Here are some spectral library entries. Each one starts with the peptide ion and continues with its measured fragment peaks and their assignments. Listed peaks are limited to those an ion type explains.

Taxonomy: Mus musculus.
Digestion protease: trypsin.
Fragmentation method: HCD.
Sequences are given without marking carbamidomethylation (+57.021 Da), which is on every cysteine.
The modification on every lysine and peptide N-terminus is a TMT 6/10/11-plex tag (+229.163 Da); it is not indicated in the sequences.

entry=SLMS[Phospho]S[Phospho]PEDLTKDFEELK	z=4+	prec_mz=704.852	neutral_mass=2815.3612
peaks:
(1009.540 12) <y6>
(903.996 5) <y11-18^2>
(894.510 13) <y5>
(848.986 35) <y10^2 13C>
(848.483 18) <y10^2>
(839.974 9) <y10-17^2>
(791.470 30) <y9^2 13C>
(790.972 19) <y9^2>
(747.446 27) <y4>
(734.927 46) <y8^2 13C>
(734.425 41) <y8^2>
(729.434 5) <y4-18>
(687.422 10) <internal-DLTK>
(684.403 25) <y7^2 13C>
(683.899 22) <y7^2>
(618.402 36) <y3>
(600.392 5) <y3-18>
(574.339 22) <internal-TKD>
(561.327 49) <b3>
(489.359 62) <y2>
(430.286 51) <b2>
(402.290 5) <a2>
(376.275 100) <y1>
(317.202 18) <b1>
(230.170 64) <tag ion>
(120.081 39) <F immonium>
(104.053 11) <M immonium>
(102.055 22) <E immonium>
Estimated probability: 0.98

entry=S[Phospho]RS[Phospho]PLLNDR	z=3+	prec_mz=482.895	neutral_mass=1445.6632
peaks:
(727.409 70) <y6>
(630.356 17) <y5>
(517.272 43) <y4>
(450.235 23) <precursor-98^3>
(404.189 21) <y3>
(397.168 15) <b1>
(387.161 12) <y3-17>
(311.649 39) <b3-98^2>
(230.170 31) <tag ion>
(228.150 47) <b2-98^2>
(175.119 100) <y1>
(158.092 9) <y1-17>
(157.108 8) <y1-18>
(112.087 34) <R-17 immonium>
Estimated probability: 0.99

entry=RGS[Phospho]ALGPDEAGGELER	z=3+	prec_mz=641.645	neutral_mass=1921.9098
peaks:
(1129.510 42) <y11>
(1072.489 33) <y10>
(975.438 34) <y9>
(860.411 59) <y8>
(842.399 23) <y8-18>
(825.914 6) <b15-98^2>
(753.456 11) <b6-98>
(731.367 64) <y7>
(704.852 17) <b13-98^2>
(696.433 13) <b5-98>
(660.331 68) <y6>
(611.823 6) <b11-98^2>
(608.984 69) <precursor-98^3>
(603.308 10) <y5>
(596.781 6) <b9^2>
(583.350 13) <b4-98>
(547.793 24) <b9-98^2>
(532.260 15) <b8^2>
(512.313 15) <b3-98>
(483.271 69) <b8-98^2>
(426.220 19) <b6^2>
(417.245 23) <y3>
(397.709 16) <b5^2>
(377.232 43) <b6-98^2>
(348.721 11) <b5-98^2>
(342.129 13) <internal-PDE>
(305.649 34) <b3^2>
(304.161 6) <y2>
(292.179 100) <b4-98^2>
(270.108 17) <internal-GPD>
(256.660 81) <b3-98^2>
(230.170 12) <tag ion>
(222.150 6) <b2^2>
(213.087 23) <internal-PD>
(175.119 76) <y1>
(158.092 7) <y1-17>
(155.081 5) <internal-GP>
(112.087 13) <R-17 immonium>
(102.055 12) <E immonium>
Estimated probability: 0.99

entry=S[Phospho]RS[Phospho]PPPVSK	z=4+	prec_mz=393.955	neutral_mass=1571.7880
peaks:
(622.290 4) <b3-98>
(562.378 6) <y3>
(544.365 3) <y3-18>
(463.307 100) <y2>
(457.690 15) <b5^2>
(445.297 2) <y2-18>
(409.164 8) <b4^2>
(408.702 41) <b5-98^2>
(376.275 33) <y1>
(360.638 10) <b3^2>
(360.175 74) <b4-98^2>
(311.649 60) <b3-98^2>
(277.138 4) <b2^2>
(230.170 22) <tag ion>
(228.150 7) <b2-98^2>
Estimated probability: 0.99